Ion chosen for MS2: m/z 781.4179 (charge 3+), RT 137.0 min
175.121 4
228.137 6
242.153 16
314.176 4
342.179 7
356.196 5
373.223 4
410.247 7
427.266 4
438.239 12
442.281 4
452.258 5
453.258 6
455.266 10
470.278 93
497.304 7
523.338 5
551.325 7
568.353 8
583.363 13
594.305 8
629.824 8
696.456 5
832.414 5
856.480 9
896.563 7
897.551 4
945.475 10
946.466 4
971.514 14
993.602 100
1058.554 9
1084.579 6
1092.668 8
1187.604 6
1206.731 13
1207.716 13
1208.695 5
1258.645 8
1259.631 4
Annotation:
ion	m/z
y1 +R	175.121
y3 +PT	373.223
y4 +P	470.278
y5 +L	583.363
y7 +C[Carbamidomethyl]I	856.480
y8 +D	971.514
b10	945.475
b11 +L	1058.554
b12 +E	1187.604
b12++	594.305
b13 +A	1258.645
b13++	629.824
y3-NH3	356.196
int LEA	314.176
Peptide: KDGNASGTTLLEALDC[Carbamidomethyl]ILPPTR (90%)
PTMs: carbamidomethylation on C16; Explained intensity: 42%; Bond coverage: 10 of 21; Neutral mass: 2341.232 Da; Stretches of unproven order: K1-L10, C16-I17, P20-T21

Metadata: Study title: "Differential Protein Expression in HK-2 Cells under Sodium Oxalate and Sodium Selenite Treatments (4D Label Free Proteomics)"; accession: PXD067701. The sample analysed here came from Homo sapiens. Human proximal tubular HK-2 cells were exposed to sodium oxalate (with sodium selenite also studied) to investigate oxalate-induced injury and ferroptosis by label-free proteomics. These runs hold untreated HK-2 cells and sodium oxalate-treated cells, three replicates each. Enzyme used for proteolysis: trypsin. Acquisition: HCD on Q Exactive.